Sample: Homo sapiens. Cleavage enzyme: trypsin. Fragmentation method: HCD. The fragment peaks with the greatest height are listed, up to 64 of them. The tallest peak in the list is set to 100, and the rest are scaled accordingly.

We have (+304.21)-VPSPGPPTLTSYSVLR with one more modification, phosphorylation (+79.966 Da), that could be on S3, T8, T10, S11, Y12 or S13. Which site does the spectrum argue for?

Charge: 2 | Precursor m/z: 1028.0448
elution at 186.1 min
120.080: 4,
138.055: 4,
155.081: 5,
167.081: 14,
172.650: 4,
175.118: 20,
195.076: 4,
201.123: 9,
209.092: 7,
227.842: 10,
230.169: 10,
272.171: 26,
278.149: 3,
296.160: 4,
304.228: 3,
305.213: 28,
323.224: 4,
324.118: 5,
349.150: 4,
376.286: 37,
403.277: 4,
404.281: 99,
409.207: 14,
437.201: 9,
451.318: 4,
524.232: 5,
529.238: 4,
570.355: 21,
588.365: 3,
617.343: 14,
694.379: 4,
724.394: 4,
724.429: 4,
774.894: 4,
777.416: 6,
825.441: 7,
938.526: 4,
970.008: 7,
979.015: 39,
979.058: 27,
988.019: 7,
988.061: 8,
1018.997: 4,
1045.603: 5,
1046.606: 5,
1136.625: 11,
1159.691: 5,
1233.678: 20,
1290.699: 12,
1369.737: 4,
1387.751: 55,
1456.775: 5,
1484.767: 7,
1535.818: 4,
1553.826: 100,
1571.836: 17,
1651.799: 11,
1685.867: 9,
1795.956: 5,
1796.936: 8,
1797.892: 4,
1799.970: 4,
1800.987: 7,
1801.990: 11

ion(s): y11++ at 617.343, y11 at 1233.678 and y13 at 1387.751 | fits: S3 | does not fit: T8. There is a fit between y11++ at 617.343, y11 at 1233.678 and y13 at 1387.751 and S3, and none between y11++ at 617.343, y11 at 1233.678 and y13 at 1387.751 and T10. Agreement with y11++ at 617.343, y11 at 1233.678 and y13 at 1387.751 is found for S3 but not for S11. The site is S3, and the peptide is written (+304.21)-VPS(+79.97)PGPPTLTSYSVLR.

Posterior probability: 0.99
Peak annotations:
* 175.118 = y1
* 724.394 = y6
* 825.441 = y7
* 938.526 = y8
* 1136.625 = y10
* 1233.678 = y11
* 617.343 = y11++
* 1290.699 = y12
* 1387.751 = y13
* 694.379 = y13++
* 1651.799 = y15
* 404.281 = b1
* 1369.737 = y13-H2O
* 1456.775 = y14-H3PO4
* 1553.826 = y15-H3PO4
* 777.416 = y15-H3PO4++
* 570.355 = b3-H3PO4
* 724.429 = b5-H3PO4
* 376.286 = a1
* 979.058 = precursor-H3PO4++
* 155.081 = internal-PG
* 278.149 = internal-PPT-H2O
* 296.160 = internal-PPT
* 437.201 = internal-SYSV
* 305.213 = whole tag